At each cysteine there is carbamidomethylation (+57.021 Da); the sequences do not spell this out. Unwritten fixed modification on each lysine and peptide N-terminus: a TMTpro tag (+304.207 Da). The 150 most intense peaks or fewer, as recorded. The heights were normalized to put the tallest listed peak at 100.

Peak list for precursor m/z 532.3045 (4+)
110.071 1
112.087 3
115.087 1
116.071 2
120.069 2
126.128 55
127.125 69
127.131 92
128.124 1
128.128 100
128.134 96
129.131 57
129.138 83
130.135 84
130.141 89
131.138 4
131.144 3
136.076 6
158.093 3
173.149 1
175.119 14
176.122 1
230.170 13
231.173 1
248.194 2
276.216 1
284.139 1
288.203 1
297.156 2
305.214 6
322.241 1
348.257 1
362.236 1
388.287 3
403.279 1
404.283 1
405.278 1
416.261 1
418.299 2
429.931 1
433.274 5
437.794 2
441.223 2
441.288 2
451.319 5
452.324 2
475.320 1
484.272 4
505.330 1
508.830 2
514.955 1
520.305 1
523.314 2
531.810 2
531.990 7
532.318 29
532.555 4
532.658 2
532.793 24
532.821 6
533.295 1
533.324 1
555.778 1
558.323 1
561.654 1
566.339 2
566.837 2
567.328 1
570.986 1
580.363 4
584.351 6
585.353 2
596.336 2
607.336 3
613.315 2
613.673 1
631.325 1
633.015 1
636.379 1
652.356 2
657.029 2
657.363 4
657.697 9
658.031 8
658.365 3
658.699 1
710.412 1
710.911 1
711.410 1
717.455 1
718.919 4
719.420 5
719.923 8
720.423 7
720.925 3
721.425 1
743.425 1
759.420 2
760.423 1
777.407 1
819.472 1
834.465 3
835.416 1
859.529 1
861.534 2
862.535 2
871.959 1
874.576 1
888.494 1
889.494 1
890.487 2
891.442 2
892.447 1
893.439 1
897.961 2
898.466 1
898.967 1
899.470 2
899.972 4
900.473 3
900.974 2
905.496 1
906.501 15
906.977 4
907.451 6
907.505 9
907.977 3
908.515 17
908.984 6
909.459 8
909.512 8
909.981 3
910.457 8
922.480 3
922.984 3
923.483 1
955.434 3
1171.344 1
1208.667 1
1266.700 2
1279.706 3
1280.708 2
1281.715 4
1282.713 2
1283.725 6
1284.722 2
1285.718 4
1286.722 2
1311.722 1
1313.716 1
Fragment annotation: 175.119: y1+ +R, 288.203: y2+ +I, 416.261: y3+ +Q, 584.351: y5+ +PA, 508.830: y6++ +K, 566.339: y7++ +D, 429.931: y8+++ +R, 362.236: b1+ +G, 433.274: b2+ +A, 596.336: b3+ +Y, 555.778: b7++, 514.955: b8+++ +K, 570.986: b10+++ +PA, 613.673: b11+++ +Q, 158.093: y1-NH3+, 567.328: y5-NH3+, 405.278: a2+, 112.087: imm R-NH3, 136.076: imm Y, 305.214: cleaved tag, 126.128: reporter, 127.125: reporter, 127.131: reporter, 128.124: reporter, 128.128: reporter, 128.134: reporter, 129.131: reporter, 129.138: reporter, 130.135: reporter, 130.141: reporter, 131.138: reporter, 131.144: reporter, 176.122: y1+ isotope, 566.837: y7++ isotope, 585.353: y5+ isotope
Best hit: GAYQDRDKPAQIR
Chance of being right: 99%
Monoisotopic mass: 2125.1889 Da | Mass error: -0.0 ppm | Taxon: Homo sapiens | Neutral mass: 2125.189 Da | Order not shown by the fragments: Q4-D5, P9-A10

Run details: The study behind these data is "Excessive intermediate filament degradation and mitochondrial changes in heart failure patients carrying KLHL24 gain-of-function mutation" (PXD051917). The biological source of the sample is Homo sapiens. The peptides result from digestion with trypsin. Acquisition: HCD on Orbitrap Exploris 480.